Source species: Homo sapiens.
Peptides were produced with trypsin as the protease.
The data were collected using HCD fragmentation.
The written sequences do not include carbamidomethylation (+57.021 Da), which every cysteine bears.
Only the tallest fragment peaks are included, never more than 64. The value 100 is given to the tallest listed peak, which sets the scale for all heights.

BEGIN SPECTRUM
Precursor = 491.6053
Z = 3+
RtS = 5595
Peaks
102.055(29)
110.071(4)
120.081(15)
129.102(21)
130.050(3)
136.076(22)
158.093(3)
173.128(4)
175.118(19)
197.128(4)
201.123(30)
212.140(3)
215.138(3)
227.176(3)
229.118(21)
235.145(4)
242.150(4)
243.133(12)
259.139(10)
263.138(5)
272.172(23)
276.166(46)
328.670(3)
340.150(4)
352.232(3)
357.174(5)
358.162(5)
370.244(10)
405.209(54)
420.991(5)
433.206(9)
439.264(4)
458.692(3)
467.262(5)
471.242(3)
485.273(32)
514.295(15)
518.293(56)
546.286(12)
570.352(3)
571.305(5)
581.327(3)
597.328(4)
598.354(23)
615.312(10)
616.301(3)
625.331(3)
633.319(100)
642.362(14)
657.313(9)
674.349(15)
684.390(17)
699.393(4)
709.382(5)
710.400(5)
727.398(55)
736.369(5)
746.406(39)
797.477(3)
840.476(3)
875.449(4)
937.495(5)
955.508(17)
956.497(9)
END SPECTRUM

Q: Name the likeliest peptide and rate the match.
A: KLQDLELDLETR
Certainty: 99%
Also possible: none found

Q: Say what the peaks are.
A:
y1 175.118
y2 276.166
y3 405.209
y4 518.293
y5 633.319
y6 746.406
y7 875.449
b3 370.244
b4 485.273
b5 598.354
b6 727.398
b7 840.476
b8 955.508
y1-NH3 158.093
y2-NH3 259.139
y5-H2O 615.312
b3-H2O 352.232
b4-H2O 467.262
b5-NH3 581.327
b6-H2O 709.382
b8-H2O 937.495
DL-CO internal 201.123
LE-CO internal 215.138
DL internal 229.118
LQ internal 242.150
LE internal 243.133
DLE-H2O internal 340.150
LQD internal 357.174
DLE internal 358.162
DLEL internal 471.242
imm. E 102.055

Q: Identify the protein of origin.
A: Centrosomal protein of 164 kDa (CEP164, Q9UPV0), residues 923 to 934.